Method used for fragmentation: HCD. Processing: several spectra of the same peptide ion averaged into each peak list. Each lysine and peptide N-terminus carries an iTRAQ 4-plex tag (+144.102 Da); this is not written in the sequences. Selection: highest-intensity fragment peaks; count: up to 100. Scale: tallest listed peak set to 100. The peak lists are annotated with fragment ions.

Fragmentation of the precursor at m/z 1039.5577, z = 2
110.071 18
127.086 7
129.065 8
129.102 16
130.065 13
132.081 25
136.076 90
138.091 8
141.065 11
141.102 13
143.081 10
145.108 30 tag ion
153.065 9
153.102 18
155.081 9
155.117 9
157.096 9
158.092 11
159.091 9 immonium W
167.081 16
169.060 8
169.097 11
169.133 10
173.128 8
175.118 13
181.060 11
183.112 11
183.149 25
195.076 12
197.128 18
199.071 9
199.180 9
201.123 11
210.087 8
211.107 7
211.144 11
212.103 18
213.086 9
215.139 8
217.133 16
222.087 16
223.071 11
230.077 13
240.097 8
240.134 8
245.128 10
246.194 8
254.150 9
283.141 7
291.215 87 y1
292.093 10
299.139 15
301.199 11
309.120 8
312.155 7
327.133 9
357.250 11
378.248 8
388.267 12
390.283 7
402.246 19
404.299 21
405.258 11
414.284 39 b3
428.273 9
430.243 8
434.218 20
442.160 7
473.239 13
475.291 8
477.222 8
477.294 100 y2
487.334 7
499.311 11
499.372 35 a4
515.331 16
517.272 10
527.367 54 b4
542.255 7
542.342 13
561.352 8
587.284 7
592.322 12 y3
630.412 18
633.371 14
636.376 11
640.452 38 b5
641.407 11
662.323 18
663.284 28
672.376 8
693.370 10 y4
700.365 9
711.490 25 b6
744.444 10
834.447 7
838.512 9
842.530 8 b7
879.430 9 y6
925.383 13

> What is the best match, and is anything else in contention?
VLGILAMIDEGETDWK 99%

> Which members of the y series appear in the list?
y1, y2, y3, y4 and y6.